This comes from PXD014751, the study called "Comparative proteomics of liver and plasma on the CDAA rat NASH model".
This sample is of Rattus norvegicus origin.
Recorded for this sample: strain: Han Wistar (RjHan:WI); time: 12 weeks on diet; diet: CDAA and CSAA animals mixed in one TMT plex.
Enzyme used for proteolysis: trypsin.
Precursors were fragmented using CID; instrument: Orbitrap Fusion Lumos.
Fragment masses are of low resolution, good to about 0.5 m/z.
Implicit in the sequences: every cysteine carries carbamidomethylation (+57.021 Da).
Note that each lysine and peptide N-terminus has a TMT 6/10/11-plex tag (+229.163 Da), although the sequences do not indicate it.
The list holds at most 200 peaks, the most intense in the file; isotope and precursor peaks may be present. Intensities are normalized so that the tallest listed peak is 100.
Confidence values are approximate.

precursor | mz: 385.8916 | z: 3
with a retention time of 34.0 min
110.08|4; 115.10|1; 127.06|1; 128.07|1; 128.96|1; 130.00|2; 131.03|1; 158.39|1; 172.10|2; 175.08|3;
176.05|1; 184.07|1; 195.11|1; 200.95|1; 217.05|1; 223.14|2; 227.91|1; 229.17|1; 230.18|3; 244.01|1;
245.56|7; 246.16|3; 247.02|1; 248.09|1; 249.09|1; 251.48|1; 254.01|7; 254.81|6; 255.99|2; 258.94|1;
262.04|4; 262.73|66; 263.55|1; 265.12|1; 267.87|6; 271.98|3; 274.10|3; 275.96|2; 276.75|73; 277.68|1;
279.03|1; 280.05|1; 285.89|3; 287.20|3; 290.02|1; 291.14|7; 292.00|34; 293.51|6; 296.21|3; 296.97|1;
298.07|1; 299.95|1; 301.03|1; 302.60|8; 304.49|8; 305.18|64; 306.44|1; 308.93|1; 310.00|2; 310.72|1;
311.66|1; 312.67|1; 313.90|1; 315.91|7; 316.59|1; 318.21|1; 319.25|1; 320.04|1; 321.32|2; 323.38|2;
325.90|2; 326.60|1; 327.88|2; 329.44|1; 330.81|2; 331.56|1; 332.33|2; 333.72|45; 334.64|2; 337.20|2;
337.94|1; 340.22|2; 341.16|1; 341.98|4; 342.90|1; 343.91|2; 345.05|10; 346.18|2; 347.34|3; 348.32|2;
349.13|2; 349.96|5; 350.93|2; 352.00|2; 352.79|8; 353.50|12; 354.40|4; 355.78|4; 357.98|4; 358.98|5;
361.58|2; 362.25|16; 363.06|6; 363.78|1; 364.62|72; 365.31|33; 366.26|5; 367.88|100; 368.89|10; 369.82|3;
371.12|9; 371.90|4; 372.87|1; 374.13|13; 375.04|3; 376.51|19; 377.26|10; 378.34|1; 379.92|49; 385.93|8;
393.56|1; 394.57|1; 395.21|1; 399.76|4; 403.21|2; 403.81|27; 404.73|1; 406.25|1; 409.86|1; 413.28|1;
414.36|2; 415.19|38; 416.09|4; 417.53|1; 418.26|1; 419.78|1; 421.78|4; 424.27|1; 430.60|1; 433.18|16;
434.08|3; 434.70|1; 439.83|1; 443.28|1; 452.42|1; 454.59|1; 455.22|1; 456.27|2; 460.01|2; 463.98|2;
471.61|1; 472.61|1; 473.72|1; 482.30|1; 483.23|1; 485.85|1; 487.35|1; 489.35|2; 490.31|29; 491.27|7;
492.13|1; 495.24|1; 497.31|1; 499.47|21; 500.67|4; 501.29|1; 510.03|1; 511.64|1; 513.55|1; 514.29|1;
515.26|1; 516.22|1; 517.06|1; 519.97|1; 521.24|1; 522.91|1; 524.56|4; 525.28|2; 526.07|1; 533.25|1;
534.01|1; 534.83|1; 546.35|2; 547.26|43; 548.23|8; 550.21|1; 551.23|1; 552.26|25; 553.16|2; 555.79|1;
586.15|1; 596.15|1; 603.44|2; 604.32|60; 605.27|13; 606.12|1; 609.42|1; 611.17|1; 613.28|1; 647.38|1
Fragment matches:
110.08 imm H
276.75 b3++
287.20 b1+
305.18 b4++
333.72 b5++
362.25 b6++
371.12 y6++
379.92 precursor-H2O+++
415.19 b2+
416.09 b2+ 13C
433.18 y2+
434.08 y2+ 13C
490.31 y3+
491.27 y3+ 13C
547.26 y4+
548.23 y4+ 13C
552.26 b3+
553.16 b3+ 13C
604.32 y5+
605.27 y5+ 13C
Putative peptide: GQHGGGGK, 99%
Modifications: only the fixed ones; Chemical formula: C43[13C]8H84N14[15N]2O14; Calculated monoisotopic mass: 1154.6562 Da; Error: -2.8 ppm; Intensity explained: 41%; Cleavages seen: 6 of 7; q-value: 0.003; Source protein: Poly [ADP-ribose] polymerase 1 (Parp1, P27008); Organism: Rattus norvegicus; Measured neutral mass: 1154.653 Da